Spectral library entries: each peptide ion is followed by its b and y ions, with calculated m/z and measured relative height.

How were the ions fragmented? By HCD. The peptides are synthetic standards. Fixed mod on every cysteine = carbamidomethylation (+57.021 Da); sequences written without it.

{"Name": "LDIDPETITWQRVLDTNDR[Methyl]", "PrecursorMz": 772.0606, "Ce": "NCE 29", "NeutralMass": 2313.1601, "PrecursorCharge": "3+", "msms": [[189.135,40,"y1"],[229.118,220,"b2"],[342.202,40,"b3"],[457.229,120,"b4"],[519.252,80,"y4"],[658.839,30,"y10++"],[709.363,90,"y11++"],[765.905,50,"y12++"],[816.429,110,"y13++"],[880.950,60,"y14++"],[929.476,999,"y15++"],[986.990,330,"y16++"],[1043.532,140,"y17++"],[1101.045,100,"y18++"]]}

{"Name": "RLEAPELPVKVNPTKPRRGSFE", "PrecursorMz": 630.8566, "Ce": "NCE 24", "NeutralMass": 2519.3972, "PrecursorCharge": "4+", "msms": [[571.325,749,"y15+++"],[609.020,999,"y16+++"],[694.376,125,"y12++"],[696.367,624,"b6"],[758.423,125,"y13++"],[809.452,250,"b7"],[856.484,375,"y15++"]]}

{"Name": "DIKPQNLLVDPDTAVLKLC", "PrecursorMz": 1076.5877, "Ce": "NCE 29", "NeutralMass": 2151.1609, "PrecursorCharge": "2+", "msms": [[179.048,233,"y1"],[229.118,33,"b2"],[292.133,200,"y2"],[357.213,67,"b3"],[420.228,633,"y3"],[533.312,400,"y4"],[582.325,100,"b5"],[632.380,100,"y5"],[696.367,100,"b6"],[703.417,33,"y6"],[760.901,200,"b14++"],[804.465,166,"y7"],[809.452,166,"b7"],[810.436,133,"b15++"],[866.978,100,"b16++"],[898.485,466,"y16++"],[962.532,333,"y17++"],[987.567,566,"b18++"],[1016.544,999,"y9"],[1019.074,200,"y18++"],[1021.604,300,"b9"],[1131.571,333,"y10"],[1136.631,799,"b10"],[1348.711,100,"b12"],[1456.808,67,"y13"],[1520.796,133,"b14"],[1570.851,67,"y14"],[1619.864,200,"b15"],[1732.948,133,"b16"],[1795.962,333,"y16"]]}

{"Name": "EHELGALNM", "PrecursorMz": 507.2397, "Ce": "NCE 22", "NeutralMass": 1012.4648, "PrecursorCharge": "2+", "msms": [[150.058,569,"y1"],[264.101,779,"y2"],[267.109,40,"b2"],[319.151,20,"b6++"],[375.693,120,"b7++"],[377.185,100,"y3"],[396.151,60,"b3"],[432.714,190,"b8++"],[448.222,10,"y4"],[505.244,20,"y5"],[509.235,100,"b4"],[566.257,70,"b5"],[637.294,999,"b6"],[750.378,939,"b7"],[864.421,639,"b8"]]}

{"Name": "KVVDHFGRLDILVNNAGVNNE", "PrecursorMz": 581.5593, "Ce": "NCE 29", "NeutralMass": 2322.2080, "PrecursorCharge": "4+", "msms": [[148.060,549,"y1"],[228.171,20,"b2"],[262.103,200,"y2"],[376.146,120,"y3"],[389.880,60,"b10+++"],[427.575,30,"b11+++"],[442.266,60,"b4"],[465.270,90,"b12+++"],[498.293,60,"b13+++"],[536.307,200,"b14+++"],[574.321,519,"b15+++"],[579.325,30,"b5"],[584.317,240,"b10++"],[598.000,160,"b16+++"],[617.008,90,"b17+++"],[640.859,559,"b11++"],[697.401,999,"b12++"],[726.059,50,"b20+++"],[726.393,110,"b6"],[732.378,130,"y20+++"],[746.935,559,"b13++"],[803.957,490,"b14++"],[860.978,330,"b15++"],[896.497,110,"b16++"],[925.008,519,"b17++"],[974.542,40,"b18++"]]}

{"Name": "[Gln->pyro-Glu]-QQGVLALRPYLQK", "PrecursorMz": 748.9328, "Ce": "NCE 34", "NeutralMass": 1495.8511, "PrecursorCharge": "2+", "msms": [[147.113,380,"y1"],[240.098,340,"b2"],[275.171,220,"y2"],[297.119,779,"b3"],[388.255,160,"y3"],[396.188,999,"b4"],[425.251,30,"b8++"],[494.801,90,"y8++"],[509.272,370,"b5"],[551.343,160,"y9++"],[580.309,210,"b6"],[600.877,30,"y10++"],[629.388,60,"y11++"],[648.372,220,"y5"],[693.393,20,"b7"],[804.473,270,"y6"],[849.494,380,"b8"],[917.557,430,"y7"],[946.547,30,"b9"],[988.594,849,"y8"],[1101.678,829,"y9"],[1109.610,260,"b10"],[1222.694,460,"b11"],[1257.768,90,"y11"],[1350.753,230,"b12"]]}

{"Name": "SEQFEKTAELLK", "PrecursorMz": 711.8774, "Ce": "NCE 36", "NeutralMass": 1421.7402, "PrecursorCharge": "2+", "msms": [[147.113,999,"y1"],[217.082,759,"b2"],[260.197,689,"y2"],[345.140,719,"b3"],[373.281,280,"y3"],[401.755,20,"y7++"],[492.209,210,"b4"],[502.324,160,"y4"],[539.811,30,"y9++"],[573.361,220,"y5"],[603.840,70,"y10++"],[621.251,180,"b5"],[668.361,30,"y11++"],[674.408,539,"y6"],[749.346,20,"b6"],[802.503,420,"y7"],[850.394,140,"b7"],[921.431,110,"b8"],[931.546,490,"y8"],[1050.474,400,"b9"],[1078.614,500,"y9"],[1163.558,140,"b10"],[1206.673,90,"y10"]]}

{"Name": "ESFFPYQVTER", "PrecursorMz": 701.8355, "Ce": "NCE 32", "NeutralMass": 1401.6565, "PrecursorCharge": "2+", "msms": [[175.119,50,"y1"],[217.082,70,"b2"],[304.162,10,"y2"],[364.150,90,"b3"],[405.209,60,"y3"],[446.730,170,"y7++"],[504.278,70,"y4"],[520.264,50,"y8++"],[632.336,100,"y5"],[795.400,110,"y6"],[892.452,999,"y7"],[1039.521,130,"y8"],[1186.589,30,"y9"]]}

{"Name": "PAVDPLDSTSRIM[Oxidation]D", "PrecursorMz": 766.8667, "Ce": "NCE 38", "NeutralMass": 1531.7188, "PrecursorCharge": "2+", "msms": [[169.097,999,"b2"],[268.166,180,"b3"],[281.080,20,"y2"],[383.193,430,"b4"],[394.164,10,"y3"],[480.245,20,"b5"],[575.774,30,"y10++"],[637.297,30,"y5"],[738.345,30,"y6"],[825.377,150,"y7"],[940.404,120,"y8"],[1053.488,60,"y9"],[1150.541,280,"y10"],[1265.568,50,"y11"],[1364.636,20,"y12"],[1435.673,10,"y13"]]}

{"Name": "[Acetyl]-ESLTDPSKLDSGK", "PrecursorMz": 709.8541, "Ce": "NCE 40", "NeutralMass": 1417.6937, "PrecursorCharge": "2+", "msms": [[147.113,230,"y1"],[204.134,180,"y2"],[259.092,779,"b2"],[291.166,480,"y3"],[372.177,80,"b3"],[406.193,330,"y4"],[416.232,270,"y8++"],[473.224,50,"b4"],[519.277,370,"y5"],[524.269,30,"y10++"],[580.812,20,"y11++"],[624.328,50,"y12++"],[647.372,200,"y6"],[734.404,230,"y7"],[831.457,999,"y8"],[946.484,140,"y9"],[1047.532,130,"y10"],[1247.648,20,"y12"]]}

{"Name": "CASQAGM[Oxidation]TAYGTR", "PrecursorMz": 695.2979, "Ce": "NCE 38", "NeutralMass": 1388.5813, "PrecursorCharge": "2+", "msms": [[175.119,243,"y1"],[232.075,999,"b2"],[276.167,64,"y2"],[319.107,615,"b3"],[333.188,359,"y3"],[447.166,77,"b4"],[496.251,346,"y4"],[518.203,51,"b5"],[567.289,384,"y5"],[668.336,397,"y6"],[815.372,90,"y7"],[872.393,423,"y8"],[943.430,384,"y9"],[1071.489,77,"y10"],[1158.521,128,"y11"],[1229.558,26,"y12"]]}

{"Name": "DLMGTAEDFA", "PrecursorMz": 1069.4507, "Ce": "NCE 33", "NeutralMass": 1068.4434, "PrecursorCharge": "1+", "msms": [[229.118,999,"b2"],[237.123,260,"y2"],[352.150,60,"y3"],[360.159,330,"b3"],[417.180,470,"b4"],[518.228,220,"b5"],[552.230,60,"y5"],[589.265,210,"b6"],[718.308,70,"b7"]]}